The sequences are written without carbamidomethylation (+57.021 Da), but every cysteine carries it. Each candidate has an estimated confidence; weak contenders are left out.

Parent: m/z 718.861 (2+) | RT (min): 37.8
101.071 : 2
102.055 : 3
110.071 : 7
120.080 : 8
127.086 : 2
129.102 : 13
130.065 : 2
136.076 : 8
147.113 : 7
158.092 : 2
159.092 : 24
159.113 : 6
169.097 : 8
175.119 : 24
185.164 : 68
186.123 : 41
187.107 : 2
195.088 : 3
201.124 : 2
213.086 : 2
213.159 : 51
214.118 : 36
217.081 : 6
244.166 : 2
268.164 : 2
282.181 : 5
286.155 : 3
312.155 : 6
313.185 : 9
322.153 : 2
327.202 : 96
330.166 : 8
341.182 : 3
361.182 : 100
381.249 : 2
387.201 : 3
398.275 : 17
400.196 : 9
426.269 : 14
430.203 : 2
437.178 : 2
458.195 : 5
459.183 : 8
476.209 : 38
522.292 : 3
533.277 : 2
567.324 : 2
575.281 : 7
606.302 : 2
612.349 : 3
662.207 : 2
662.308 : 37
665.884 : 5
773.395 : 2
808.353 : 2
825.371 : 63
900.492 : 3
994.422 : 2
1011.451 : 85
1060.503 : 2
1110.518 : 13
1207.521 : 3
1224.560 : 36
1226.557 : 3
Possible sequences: {"IVNVWYSVN[Deamidated]GER": "99%"}
Modified residues: deamidation on N9; Chemical formula: C65H97N17O20; Monoisotopic mass: 1435.7096 Da; Matched intensity: 87%; Protein: Eukaryotic translation initiation factor 3 subunit I (EIF3I, Q13347)
Assigned peaks:
- 102.055: immonium E
- 136.076: immonium Y
- 158.092: y1-NH3
- 159.092: immonium W
- 159.113: int(SV-CO)
- 169.097: int(SV-H2O)
- 175.119: y1
- 185.164: a2
- 186.123: int(VN-CO)
- 187.107: int(SV)
- 213.159: b2
- 214.118: int(VN)
- 286.155: int(VW)
- 313.185: int(VNV)
- 327.202: b3
- 361.182: y3
- 398.275: a4
- 400.196: int(NVW)
- 426.269: b4
- 437.178: int(WYS)
- 458.195: y4-H2O
- 459.183: y4-NH3
- 476.209: y4
- 575.281: y5
- 612.349: b5
- 662.308: y6
- 825.371: y7
- 994.422: y8-NH3
- 1011.451: y8
- 1110.518: y9
- 1224.560: y10

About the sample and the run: Sample: Homo sapiens. Conditions of this sample: run type: fraction series; strain: HCCLM3; material: cells; health: hepatocellular carcinoma; method: Q Exactive, data-dependent LC-MS/MS. Fragmentation mode: HCD.